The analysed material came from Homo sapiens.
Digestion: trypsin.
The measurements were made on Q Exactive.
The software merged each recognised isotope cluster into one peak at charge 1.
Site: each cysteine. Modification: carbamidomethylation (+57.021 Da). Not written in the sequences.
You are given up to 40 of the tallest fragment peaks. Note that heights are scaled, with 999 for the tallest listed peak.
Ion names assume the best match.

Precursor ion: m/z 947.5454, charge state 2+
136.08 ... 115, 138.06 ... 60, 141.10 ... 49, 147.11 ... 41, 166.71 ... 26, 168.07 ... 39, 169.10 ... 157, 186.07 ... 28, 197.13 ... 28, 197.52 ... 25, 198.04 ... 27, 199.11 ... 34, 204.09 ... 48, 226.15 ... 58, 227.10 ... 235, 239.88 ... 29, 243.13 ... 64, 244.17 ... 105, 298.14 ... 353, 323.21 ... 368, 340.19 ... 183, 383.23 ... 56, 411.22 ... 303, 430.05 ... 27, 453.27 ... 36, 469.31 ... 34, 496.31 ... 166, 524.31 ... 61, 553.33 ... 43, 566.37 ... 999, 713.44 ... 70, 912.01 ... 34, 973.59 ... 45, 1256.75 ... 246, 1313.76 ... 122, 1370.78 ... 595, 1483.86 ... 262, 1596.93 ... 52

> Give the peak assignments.
y1 at 147.11, y2 at 244.17, y4 at 469.31, y5 at 566.37, y6 at 713.44, y8 at 973.59, y11 at 1256.75, y12 at 1313.76, y13 at 1370.78, y14 at 1483.86, y15 at 1596.93, b2 at 169.10, b3 at 298.14, b4 at 411.22, b5 at 524.31, y2-H2O at 226.15, a2 at 141.10, a4 at 383.23, a5 at 496.31, int(PE-CO) at 199.11, int(PE) at 227.10, int(EL) at 243.13, int(PPK) at 323.21, int(PEL) at 340.19, int(PELL) at 453.27

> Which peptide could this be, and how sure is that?
APELLGGPSVFLFPPKPK
Confidence: very high
Competing matches: none in contention